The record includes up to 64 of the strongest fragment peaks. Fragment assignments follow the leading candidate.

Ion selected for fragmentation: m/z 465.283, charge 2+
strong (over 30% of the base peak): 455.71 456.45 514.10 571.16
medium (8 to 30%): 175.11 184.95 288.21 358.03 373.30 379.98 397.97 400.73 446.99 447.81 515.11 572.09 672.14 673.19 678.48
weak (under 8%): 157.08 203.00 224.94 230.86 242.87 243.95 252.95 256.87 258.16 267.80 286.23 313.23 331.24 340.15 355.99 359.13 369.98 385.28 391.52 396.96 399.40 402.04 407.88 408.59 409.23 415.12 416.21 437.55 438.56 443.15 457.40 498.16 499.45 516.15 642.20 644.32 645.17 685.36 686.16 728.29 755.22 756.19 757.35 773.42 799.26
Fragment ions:
y1+ 175.11
y2+ 288.21
y6+ 644.32
y7+ 773.42
b2+ 286.23
b5+ 571.16
y1-H2O+ 157.08
b3-NH3+ 340.15
a2+ 258.16
parent-H2O++ 456.45
b5+ isotope 572.09
ID: REAITAIR (90%) / LATELARR (5%)
More than one sequence is compatible with the scan.
PTMs: none
Cleavages seen: 5 of 7
Protein match: Acyl-[acyl-carrier-protein]--UDP-N-acetylglucosamine O-acyltransferase (lpxA, Q8X8X8)
Residues: 209-216
Neutral mass: 928.551 Da

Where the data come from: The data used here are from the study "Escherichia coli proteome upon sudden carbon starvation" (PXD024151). In terms of species, the sample is from Escherichia coli. Recorded for this sample: material: cells. The proteins had been digested by trypsin. For these measurements the instrument was LTQ Orbitrap Elite and fragmentation was done by CID. The fragment scans are low resolution (about ±0.5 m/z).